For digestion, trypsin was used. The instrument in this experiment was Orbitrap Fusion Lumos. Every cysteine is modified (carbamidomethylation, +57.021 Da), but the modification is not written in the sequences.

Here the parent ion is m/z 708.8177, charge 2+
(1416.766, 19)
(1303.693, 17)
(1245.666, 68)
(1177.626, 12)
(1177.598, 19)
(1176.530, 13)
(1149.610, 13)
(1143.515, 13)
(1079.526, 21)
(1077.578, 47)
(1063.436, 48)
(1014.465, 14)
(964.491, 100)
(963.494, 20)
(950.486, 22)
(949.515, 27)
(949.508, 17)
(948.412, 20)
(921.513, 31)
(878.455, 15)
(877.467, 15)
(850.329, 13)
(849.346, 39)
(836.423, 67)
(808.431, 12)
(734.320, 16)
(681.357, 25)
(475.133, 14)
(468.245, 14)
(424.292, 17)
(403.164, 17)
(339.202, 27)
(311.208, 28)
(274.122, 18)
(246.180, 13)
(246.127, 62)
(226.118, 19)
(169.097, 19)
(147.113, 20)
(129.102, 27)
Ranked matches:
#1 CIEWM[Oxidation]GGVGYTK (confidence 99%)
Chemical formula: C62H93N15O19S2
Mass error: -0.4 ppm
Share of listed intensity explained: 22%
Bond coverage: 6 of 11
Assignments:
(1416.766, 19) = unassigned
(1303.693, 17) = unassigned
(1245.666, 68) = unassigned
(1177.626, 12) = unassigned
(1177.598, 19) = unassigned
(1176.530, 13) = unassigned
(1149.610, 13) = unassigned
(1143.515, 13) = y10
(1079.526, 21) = unassigned
(1077.578, 47) = unassigned
(1063.436, 48) = unassigned
(1014.465, 14) = y9
(964.491, 100) = unassigned
(963.494, 20) = unassigned
(950.486, 22) = unassigned
(949.515, 27) = unassigned
(949.508, 17) = unassigned
(948.412, 20) = unassigned
(921.513, 31) = unassigned
(878.455, 15) = unassigned
(877.467, 15) = unassigned
(850.329, 13) = b7
(849.346, 39) = unassigned
(836.423, 67) = unassigned
(808.431, 12) = unassigned
(734.320, 16) = unassigned
(681.357, 25) = y7
(475.133, 14) = unassigned
(468.245, 14) = y4
(424.292, 17) = unassigned
(403.164, 17) = b3
(339.202, 27) = unassigned
(311.208, 28) = unassigned
(274.122, 18) = b2
(246.180, 13) = unassigned
(246.127, 62) = a2
(226.118, 19) = unassigned
(169.097, 19) = unassigned
(147.113, 20) = y1
(129.102, 27) = y1-18